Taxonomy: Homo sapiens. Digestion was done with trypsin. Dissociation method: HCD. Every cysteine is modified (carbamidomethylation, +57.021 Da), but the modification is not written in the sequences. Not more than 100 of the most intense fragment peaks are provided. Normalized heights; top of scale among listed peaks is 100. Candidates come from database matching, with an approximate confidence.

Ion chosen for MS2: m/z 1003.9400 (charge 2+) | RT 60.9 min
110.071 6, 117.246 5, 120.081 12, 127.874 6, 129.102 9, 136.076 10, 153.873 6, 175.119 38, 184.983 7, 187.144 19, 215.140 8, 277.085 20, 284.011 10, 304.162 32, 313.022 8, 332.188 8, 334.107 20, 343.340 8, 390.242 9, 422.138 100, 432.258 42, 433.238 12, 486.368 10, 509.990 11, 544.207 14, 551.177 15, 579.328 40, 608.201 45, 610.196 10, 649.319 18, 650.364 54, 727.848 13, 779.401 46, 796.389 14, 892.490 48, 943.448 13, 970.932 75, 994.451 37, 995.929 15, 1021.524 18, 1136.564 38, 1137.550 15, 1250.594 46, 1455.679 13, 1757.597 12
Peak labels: 175.12 [y_1], 304.16 [y_2], 432.26 [y_3], 579.33 [y_4], 650.36 [y_5], 779.40 [y_6], 892.49 [y_7], 1021.52 [y_8], 1136.56 [y_9], 1455.68 [y_12], 120.08 [F immonium], 136.08 [Y immonium]
Likeliest peptide: QYMEGFN(deam)DELEAFKER, about even or Q(deam)YMEGFNDELEAFKER, about even
Same sequence; the site is what is uncertain.
Source protein: Hsp90 co-chaperone Cdc37 (CDC37, Q16543) | Residues: 247-262